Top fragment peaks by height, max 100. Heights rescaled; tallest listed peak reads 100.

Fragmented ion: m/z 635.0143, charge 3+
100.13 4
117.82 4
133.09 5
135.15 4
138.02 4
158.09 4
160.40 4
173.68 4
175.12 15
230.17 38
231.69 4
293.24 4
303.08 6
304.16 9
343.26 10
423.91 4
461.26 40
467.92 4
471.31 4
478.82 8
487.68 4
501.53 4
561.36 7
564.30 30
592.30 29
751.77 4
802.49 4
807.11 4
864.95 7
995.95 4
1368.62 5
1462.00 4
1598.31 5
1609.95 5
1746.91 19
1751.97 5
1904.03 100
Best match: [+229.1629]-IQQK[+229.1629]QQEEEER
Estimated probability: 90%
Competing matches: none found
Mods: a TMT 6/10/11-plex tag on the N-terminus and a TMT 6/10/11-plex tag on K4
Monoisotopic mass: 1902.0212 Da
Bond coverage: 5 of 10
Protein: Zinc finger CCCH domain-containing protein 4 (ZC3H4, Q9UPT8)
Species: Homo sapiens
Order taken from the database: Q3-K4, Q5-E9
Ion assignments:
m/z 230.17: cleaved tag
m/z 175.12: y(1)
m/z 343.26: b(1)
m/z 304.16: y(2)
m/z 478.82: b(4)++
m/z 471.31: b(2)
m/z 158.09: y(1)-NH3

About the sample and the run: The specimen is from Homo sapiens. The sample: strain: iPSC line with NKX2-1 GFP and SFTPC tdTomato reporters; material: iPSC-derived alveolar epithelial type 2 cells; genotype: doxycycline-inducible KRAS G12D in AAVS1; extract: whole proteome; tmt mix: doxycycline vs vehicle. Peptides were generated by digestion with trypsin. The spectra were recorded on Q Exactive HF-X. Fragment m/z values are singly charged equivalents where a charge could be assigned, and as recorded otherwise.